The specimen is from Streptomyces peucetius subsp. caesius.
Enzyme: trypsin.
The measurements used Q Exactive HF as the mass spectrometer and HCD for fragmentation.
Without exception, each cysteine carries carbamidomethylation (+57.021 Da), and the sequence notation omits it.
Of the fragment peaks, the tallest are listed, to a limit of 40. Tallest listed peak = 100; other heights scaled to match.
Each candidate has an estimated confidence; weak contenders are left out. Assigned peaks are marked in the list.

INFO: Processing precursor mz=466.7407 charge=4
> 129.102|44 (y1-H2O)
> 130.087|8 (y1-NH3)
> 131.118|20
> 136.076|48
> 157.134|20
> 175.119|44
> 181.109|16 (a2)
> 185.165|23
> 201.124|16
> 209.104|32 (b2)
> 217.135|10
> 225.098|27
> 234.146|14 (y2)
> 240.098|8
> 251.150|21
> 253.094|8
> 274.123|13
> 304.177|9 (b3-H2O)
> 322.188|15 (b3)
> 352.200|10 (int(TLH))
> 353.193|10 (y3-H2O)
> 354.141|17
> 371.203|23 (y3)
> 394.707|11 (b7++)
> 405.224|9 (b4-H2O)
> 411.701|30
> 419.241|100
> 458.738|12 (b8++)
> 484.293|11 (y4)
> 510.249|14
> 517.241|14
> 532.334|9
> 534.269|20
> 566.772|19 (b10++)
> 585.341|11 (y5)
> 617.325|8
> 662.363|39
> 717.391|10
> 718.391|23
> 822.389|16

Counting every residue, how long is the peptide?
It has 16 residues.

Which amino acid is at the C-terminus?
Lysine, written K.

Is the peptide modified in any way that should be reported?
None to report.

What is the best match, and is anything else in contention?
HALTLHDQTDFTLHSK
Confidence: 99%
Other candidates: nothing close

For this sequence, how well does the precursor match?
Compared with the calculated m/z (466.7392), the error amounts to +3.3 ppm.

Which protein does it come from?
Diacylglycerol kinase family protein (OGH68_24515, A0ABY6IBD7), residues 276 to 291.